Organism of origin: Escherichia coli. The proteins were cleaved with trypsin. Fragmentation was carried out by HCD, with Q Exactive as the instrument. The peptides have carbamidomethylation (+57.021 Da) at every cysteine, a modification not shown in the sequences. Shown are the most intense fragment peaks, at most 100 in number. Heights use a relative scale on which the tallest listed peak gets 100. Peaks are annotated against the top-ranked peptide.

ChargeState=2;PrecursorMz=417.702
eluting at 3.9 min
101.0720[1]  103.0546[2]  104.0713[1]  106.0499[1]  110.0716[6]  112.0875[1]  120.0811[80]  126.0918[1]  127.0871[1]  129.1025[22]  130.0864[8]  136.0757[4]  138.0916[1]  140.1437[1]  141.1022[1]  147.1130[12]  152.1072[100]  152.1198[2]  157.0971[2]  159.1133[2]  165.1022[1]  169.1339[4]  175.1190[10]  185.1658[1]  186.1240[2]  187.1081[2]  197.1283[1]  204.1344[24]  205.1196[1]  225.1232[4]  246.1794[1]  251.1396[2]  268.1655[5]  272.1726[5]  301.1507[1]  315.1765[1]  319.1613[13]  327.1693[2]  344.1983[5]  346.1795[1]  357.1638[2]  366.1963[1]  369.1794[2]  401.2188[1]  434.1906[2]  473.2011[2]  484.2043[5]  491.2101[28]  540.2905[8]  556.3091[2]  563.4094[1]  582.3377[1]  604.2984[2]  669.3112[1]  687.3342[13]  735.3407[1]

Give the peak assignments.
120.0811 imm. F; 129.1025 y1-H2O; 130.0864 y1-NH3; 147.1130 y1; 186.1240 y2-H2O; 187.1081 y2-NH3; 204.1344 y2; 301.1507 y3-H2O; 319.1613 y3; 327.1693 b2-NH3; 344.1983 b2; 369.1794 internal K(+68.03)GD; 401.2188 b3; 434.1906 y4; 473.2011 y5-H2O; 484.2043 internal K(+68.03)GDD; 491.2101 y5; 687.3342 y6

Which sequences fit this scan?
FK(+68.03)GDDGK (99%)

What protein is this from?
NADP-dependent 3-hydroxy acid dehydrogenase YdfG (ydfG, Q8X505), residues 190 to 196.

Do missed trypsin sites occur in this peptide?
No, none.

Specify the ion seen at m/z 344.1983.
The ion at m/z 344.1983 is b2, corresponding to the first 2 residues (FK), charge 1+.